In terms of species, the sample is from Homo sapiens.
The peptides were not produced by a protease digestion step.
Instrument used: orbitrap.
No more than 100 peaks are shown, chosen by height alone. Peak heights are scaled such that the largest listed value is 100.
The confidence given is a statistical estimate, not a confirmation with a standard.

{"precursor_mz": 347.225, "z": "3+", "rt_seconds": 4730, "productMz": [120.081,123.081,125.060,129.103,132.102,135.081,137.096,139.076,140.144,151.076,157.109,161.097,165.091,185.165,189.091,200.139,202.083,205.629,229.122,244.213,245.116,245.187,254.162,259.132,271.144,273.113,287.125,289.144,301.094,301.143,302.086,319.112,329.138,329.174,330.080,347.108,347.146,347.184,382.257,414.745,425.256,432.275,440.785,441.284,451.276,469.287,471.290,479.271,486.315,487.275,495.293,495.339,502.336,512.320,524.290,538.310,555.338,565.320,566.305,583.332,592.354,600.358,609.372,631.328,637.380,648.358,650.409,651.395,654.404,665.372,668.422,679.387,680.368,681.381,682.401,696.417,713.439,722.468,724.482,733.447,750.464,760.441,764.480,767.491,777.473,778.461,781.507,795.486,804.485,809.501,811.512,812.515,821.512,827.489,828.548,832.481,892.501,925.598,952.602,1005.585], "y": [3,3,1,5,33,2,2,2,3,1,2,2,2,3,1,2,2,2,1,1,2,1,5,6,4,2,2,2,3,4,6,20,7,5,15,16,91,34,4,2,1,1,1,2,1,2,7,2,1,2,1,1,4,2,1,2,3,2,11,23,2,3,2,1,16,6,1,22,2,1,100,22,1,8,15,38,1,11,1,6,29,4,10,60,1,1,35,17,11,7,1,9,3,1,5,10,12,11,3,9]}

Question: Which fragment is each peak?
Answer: y1 at 132.102; y2 at 245.187; b2 at 254.162; b3 at 382.257; b4-H2O at 451.276; b4 at 469.287; a5 at 555.338; b5-H2O at 565.320; b5-NH3 at 566.305; b5 at 583.332; a6 at 668.422; b6-NH3 at 679.387; b6 at 696.417; a7 at 767.491; b7-H2O at 777.473; b7-NH3 at 778.461; b7 at 795.486

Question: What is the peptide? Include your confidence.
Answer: RPKSNIVLL
Reliability: 0.99
Alternative assignments: nothing close

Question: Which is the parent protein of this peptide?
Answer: B-lymphocyte antigen CD20 (MS4A1, P11836), residues 222 to 230.

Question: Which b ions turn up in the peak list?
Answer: b2, b3, b4, b5, b6 and b7.

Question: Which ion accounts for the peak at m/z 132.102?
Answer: Ion: y1. m/z: 132.102. Corresponds to the last residue (L), charge 1+.